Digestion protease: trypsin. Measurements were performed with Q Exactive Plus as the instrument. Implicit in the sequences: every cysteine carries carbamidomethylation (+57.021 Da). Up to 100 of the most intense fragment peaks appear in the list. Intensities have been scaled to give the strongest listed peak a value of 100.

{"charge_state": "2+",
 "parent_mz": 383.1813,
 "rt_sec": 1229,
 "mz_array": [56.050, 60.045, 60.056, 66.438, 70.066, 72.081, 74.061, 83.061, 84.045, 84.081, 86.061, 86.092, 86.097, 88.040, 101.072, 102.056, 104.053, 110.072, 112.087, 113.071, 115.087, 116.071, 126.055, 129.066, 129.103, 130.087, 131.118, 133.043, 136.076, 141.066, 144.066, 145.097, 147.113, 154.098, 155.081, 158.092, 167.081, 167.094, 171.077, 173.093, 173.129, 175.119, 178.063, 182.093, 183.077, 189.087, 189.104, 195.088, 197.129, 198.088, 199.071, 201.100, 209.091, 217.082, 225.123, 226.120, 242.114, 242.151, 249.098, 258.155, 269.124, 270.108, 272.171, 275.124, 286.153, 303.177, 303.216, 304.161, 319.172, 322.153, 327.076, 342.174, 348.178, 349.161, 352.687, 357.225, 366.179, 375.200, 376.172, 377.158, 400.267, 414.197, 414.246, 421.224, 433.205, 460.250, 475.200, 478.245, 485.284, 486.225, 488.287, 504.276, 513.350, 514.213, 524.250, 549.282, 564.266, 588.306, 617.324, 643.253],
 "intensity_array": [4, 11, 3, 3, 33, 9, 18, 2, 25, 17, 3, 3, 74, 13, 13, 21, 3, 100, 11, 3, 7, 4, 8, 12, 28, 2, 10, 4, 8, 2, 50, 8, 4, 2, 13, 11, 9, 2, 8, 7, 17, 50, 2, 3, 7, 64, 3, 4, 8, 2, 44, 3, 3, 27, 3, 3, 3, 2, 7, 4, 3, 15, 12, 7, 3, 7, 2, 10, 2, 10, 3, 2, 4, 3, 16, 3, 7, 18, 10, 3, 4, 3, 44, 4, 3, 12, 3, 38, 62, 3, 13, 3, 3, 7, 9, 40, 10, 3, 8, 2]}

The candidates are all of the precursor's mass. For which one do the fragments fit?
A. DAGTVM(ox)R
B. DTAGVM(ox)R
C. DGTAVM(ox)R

Best fit: B
Matched fragment ions of the b and y series: 3 for A, 6 for B and 3 for C.

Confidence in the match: 98%
Identified fragments:
y1	175.119
y2	322.153
y3	421.224
y4	478.245
y5	549.282
b2	217.082
y1-NH3	158.092
y2-CH4SO	258.155
y3-CH4SO	357.225
y4-CH4SO	414.246
y5-CH4SO	485.284
b2-H2O	199.071
b3-H2O	270.108
a1	88.040
a2	189.087
V immonium	72.081
T immonium	74.061
M immonium	104.053
R-NH3 immonium	112.087